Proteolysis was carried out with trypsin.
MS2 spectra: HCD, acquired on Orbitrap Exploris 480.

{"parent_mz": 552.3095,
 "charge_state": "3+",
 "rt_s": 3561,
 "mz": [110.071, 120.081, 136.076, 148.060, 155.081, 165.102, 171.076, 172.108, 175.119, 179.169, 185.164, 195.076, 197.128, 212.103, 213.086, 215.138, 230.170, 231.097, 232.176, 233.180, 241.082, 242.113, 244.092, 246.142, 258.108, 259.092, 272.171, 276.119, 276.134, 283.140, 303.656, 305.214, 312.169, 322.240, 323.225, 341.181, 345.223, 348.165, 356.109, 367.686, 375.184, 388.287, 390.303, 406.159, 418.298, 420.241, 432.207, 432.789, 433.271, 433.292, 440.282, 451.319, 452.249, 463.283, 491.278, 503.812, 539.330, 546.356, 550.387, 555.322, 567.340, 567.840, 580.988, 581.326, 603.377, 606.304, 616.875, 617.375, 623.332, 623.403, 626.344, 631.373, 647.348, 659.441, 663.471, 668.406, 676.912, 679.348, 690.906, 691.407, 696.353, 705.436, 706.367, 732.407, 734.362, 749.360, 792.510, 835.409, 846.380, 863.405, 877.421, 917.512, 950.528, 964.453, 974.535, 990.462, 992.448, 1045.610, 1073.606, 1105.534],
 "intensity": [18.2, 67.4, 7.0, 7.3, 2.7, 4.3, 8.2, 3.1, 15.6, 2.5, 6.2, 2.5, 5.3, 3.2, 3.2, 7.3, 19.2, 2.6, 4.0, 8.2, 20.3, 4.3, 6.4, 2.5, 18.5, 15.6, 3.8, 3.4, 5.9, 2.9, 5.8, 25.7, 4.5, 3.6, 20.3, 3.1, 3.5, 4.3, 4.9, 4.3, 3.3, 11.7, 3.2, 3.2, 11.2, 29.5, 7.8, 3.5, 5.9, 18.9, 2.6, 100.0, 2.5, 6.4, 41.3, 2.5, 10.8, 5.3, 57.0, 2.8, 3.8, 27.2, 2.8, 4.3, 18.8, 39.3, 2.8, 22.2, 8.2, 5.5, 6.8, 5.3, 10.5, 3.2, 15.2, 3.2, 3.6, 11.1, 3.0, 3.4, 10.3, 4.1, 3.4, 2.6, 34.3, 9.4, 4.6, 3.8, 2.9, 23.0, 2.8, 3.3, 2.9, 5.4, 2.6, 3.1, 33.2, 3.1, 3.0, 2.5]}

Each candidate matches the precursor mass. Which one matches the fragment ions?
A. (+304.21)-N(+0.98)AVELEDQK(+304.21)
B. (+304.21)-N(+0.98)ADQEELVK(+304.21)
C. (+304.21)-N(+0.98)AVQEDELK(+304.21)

B
b and y ions with a match: 3 for A, 11 for B and 3 for C.

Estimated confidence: 0.99
Peak labels:
cleaved tag: 305.214
b1: 420.241
y1: 451.319
a2: 463.283
b2: 491.278
y2: 550.387
b3: 606.304
y3: 663.471
a4: 706.367
b4: 734.362
y4: 792.510
a5: 835.409
b5-NH3: 846.380
b5: 863.405
a6: 964.453
b6: 992.448
b7: 1105.534